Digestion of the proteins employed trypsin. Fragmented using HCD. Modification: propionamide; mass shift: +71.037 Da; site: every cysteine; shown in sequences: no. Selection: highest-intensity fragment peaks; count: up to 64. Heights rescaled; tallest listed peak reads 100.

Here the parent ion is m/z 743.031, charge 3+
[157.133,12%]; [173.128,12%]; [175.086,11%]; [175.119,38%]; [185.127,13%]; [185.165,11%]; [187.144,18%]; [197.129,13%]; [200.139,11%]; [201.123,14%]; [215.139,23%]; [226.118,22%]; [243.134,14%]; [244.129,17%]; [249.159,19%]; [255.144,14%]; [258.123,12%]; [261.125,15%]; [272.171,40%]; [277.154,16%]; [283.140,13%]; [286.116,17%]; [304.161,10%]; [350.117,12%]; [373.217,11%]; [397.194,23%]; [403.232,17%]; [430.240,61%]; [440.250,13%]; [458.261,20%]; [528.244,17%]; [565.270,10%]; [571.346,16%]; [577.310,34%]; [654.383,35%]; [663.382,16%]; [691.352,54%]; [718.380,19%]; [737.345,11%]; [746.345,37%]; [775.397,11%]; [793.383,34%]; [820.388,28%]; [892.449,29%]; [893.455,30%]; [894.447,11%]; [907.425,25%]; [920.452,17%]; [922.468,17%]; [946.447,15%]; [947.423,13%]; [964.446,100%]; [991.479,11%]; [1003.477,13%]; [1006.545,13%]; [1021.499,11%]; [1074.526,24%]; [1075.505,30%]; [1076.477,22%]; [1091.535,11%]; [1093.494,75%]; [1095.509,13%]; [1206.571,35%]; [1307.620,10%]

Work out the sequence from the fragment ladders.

The precursor at m/z 743.031, charge 3+, has a neutral mass of 2226.071 Da.

y series read C-terminus first; origin at water plus a proton (19.018):
y1 175.119: +156.101 = R
y2 272.171: +97.052 = P
y3 373.217: +101.046 = T
y4 430.240: +57.023 = G
y5 577.310: +147.070 = F
y6 691.352: +114.042 = N
y7 820.388: +129.036 = E
y8 907.425: +87.037 = S
y9 964.446: +57.021 = G
y10 1093.494: +129.048 = E
y11 1206.571: +113.077 = L/I
y12 1307.620: +101.049 = T
Remainder from the last y ion to MH+: 919.46 = unidentified residues

Here is the b series, read from the N-terminus and starting from a proton (1.007):
b2 244.129: +243.122 = tentatively D + K, or R + S, order unknown
b4 458.261: +214.132 = tentatively L/I + T, order unknown
b5 571.346: +113.085 = L/I
b6 718.380: +147.034 = M(+15.99)
b? 920.452: +202.072 = tentatively A + M, or D + S, order unknown
b? 1021.499: +101.047 = T

Combined: <243.122><214.132>LM(+15.99)<202.072>TLEGSENFGTPR. These steps give only the mass of each gap. Read L as L or I.

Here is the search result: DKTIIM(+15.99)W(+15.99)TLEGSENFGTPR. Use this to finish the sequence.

- DK: calculated 243.122, observed 243.122
- TI: calculated 214.132, observed 214.132
- W(+15.99): calculated 202.074, observed 202.072
Peptide mass: 2226.063 Da (calculated).

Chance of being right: 90%
Peaks accounted for: y1 = 175.119 | y2 = 272.171 | y3 = 373.217 | y4 = 430.240 | y5 = 577.310 | y6 = 691.352 | y7 = 820.388 | y8 = 907.425 | y9 = 964.446 | y10 = 1093.494 | y11 = 1206.571 | y12 = 1307.620 | b2 = 244.129 | b4 = 458.261 | b5 = 571.346 | b6 = 718.380 | b7 = 920.452 | b8 = 1021.499 | y2-NH3 = 255.144 | y9-NH3 = 947.423 | y13-H2O(2+) = 746.345 | b2-H2O = 226.118 | b4-H2O = 440.250 | b6-CH4SO = 654.383 | precursor-NH3(3+) = 737.345 | TI-CO internal = 187.144 | TI-H2O internal = 197.129 | TI internal = 215.139 | LE internal = 243.134 | IM(+15.99) internal = 261.125 | M(+15.99)W(+15.99) internal = 350.117